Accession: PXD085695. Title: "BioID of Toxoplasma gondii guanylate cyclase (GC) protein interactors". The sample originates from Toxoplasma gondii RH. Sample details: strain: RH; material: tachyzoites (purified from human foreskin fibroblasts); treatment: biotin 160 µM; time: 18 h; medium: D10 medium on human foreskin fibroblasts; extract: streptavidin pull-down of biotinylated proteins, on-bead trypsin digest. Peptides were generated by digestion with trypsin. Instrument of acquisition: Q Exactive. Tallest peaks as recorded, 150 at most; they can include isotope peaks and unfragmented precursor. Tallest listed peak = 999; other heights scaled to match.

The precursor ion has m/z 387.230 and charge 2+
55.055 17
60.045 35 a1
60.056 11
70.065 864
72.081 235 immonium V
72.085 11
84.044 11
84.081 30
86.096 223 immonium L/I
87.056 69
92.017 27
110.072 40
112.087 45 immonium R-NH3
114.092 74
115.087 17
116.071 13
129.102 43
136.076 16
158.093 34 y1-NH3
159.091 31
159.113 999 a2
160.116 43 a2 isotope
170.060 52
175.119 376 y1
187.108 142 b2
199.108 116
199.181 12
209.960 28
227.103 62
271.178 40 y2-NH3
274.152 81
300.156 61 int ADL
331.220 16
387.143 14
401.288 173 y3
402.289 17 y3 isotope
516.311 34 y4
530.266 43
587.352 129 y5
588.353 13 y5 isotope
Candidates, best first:
1. SVADLLR (high)
Modified residues: none
Calculated monoisotopic mass: 772.4443 Da
Matched intensity: 60%
Bonds covered: 4 of 6
Measured neutral mass: 772.445 Da
Order taken from the database: S1-V2